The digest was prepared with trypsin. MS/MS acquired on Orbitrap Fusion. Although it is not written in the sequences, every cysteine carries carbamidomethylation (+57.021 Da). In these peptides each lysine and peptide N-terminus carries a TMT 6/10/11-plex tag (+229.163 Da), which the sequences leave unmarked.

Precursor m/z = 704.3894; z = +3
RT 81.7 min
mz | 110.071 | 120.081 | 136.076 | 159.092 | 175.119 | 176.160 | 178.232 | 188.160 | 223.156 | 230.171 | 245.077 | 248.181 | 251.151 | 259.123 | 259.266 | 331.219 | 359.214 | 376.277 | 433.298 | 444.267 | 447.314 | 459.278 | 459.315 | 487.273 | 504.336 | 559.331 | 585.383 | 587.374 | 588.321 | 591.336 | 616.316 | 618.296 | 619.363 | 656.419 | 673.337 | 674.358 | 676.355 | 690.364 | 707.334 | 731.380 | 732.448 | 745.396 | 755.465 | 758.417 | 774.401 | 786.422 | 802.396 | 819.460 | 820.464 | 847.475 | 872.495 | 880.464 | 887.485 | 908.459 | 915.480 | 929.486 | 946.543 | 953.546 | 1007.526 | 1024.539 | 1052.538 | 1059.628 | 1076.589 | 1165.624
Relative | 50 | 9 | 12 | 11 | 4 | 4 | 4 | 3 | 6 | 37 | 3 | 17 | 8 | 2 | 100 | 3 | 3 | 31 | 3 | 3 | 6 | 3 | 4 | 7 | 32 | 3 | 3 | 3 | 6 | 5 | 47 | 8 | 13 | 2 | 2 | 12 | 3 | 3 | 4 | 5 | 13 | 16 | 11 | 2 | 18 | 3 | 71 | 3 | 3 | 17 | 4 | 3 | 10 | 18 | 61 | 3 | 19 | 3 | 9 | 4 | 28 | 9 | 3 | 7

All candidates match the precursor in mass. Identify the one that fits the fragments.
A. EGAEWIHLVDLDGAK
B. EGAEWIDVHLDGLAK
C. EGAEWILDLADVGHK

A

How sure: firm, 99%
Assigned peaks:
immonium H: 110.071
immonium W: 159.092
internal IH-CO: 223.156
whole tag: 230.171
internal IH: 251.151
a(1): 331.219
b(1): 359.214
y(1): 376.277
y(2): 447.314
a(3): 459.278
b(3): 487.273
y(3): 504.336
a(4): 588.321
b(4): 616.316
y(4): 619.363
b(10) 2+: 690.364
y(5): 732.448
a(5): 774.401
b(5): 802.396
y(6): 847.475
a(6): 887.485
b(6): 915.480
y(7): 946.543
a(7): 1024.539
b(7): 1052.538
y(8): 1059.628
b(8): 1165.624